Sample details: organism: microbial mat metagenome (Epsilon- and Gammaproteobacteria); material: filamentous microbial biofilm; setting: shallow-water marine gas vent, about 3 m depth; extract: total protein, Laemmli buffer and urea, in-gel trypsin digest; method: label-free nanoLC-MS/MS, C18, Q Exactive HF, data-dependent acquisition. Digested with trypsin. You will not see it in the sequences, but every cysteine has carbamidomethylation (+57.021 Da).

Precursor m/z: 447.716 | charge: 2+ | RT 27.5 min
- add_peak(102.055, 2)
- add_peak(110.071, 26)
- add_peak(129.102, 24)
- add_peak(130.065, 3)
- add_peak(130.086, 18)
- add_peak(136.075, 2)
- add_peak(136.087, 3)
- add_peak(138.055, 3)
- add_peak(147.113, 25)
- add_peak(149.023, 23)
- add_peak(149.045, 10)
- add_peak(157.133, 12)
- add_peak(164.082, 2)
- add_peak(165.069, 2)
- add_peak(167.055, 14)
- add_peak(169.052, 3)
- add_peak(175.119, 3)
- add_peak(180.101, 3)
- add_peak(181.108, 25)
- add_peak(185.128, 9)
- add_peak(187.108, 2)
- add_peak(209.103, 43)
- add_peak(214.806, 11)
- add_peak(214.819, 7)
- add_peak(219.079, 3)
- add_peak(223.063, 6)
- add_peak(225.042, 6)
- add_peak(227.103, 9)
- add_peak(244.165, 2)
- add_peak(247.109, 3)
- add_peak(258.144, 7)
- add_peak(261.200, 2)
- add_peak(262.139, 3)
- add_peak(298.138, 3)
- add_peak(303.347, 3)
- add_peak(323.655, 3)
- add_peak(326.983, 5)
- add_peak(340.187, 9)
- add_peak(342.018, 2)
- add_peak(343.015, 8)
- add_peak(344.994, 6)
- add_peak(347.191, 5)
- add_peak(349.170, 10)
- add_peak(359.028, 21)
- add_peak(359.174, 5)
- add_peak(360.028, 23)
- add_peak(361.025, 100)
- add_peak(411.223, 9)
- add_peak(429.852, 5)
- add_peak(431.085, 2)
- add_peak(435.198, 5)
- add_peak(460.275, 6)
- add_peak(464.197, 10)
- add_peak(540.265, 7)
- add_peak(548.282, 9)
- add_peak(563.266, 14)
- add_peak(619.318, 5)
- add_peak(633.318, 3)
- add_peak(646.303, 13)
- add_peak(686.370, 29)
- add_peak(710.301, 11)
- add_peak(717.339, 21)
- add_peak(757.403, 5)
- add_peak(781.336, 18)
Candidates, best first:
  LAM(+15.99)VDSDK - 99%
Elemental formula: C36H63N9O15S
Monoisotopic mass: 893.4164 Da
Matched intensity: 27%
Precursor neutral mass: 893.417 Da
Annotation: {"y1-18": 129.102, "y1-17": 130.086, "y1": 147.113, "a2": 157.133, "b2": 185.128, "y2": 262.139, "y3": 349.170, "y4": 464.197, "y5": 563.266, "y6-64": 646.303, "y6": 710.301, "y7-64": 717.339, "y7": 781.336}